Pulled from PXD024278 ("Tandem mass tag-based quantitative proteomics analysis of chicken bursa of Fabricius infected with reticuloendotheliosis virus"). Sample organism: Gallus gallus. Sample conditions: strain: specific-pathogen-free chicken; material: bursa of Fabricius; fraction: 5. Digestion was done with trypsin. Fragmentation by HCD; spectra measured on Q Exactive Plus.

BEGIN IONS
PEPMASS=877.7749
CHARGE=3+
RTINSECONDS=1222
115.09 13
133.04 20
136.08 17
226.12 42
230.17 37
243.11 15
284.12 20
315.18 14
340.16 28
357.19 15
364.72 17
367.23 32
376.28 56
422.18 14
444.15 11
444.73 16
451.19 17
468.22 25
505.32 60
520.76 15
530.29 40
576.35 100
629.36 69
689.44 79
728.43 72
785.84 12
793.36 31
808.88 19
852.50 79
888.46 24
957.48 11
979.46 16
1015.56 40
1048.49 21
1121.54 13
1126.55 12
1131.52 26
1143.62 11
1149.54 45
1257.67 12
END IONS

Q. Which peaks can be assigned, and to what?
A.
  133.04 imm(C(cam))
  136.08 imm(Y)
  226.12 int(PQ)
  230.17 intact tag
  243.11 int(QN)
  315.18 b3++
  340.16 int(PQN)
  364.72 b4++
  367.23 b1
  376.28 y1
  444.73 b5++
  468.22 int(PQNQ)
  505.32 y2
  530.29 b2
  576.35 y3
  629.36 b3
  689.44 y4
  728.43 b4
  808.88 b11++
  852.50 y5
  888.46 b5
  1015.56 y6
  1048.49 b6
  1121.54 a7
  1131.52 b7-H2O
  1143.62 y7
  1149.54 b7
  1257.67 y8

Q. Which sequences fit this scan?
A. [TMT6plex]-HYVVC[Carbamidomethyl]C[Carbamidomethyl]TPQNQYYLAEK[TMT6plex]
Assignment confidence: 0.99

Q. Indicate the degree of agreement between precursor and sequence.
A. Theoretical m/z 877.7748; mass error +0.1 ppm.

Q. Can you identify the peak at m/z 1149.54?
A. That's b7 at m/z 1149.54, in other words the first 7 residues (HYVVCCT), charge 1+.

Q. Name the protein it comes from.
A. Tyrosine-protein kinase BTK (BTK, Q8JH64), residues 331 to 347 (other genes whose proteins hold it: 1).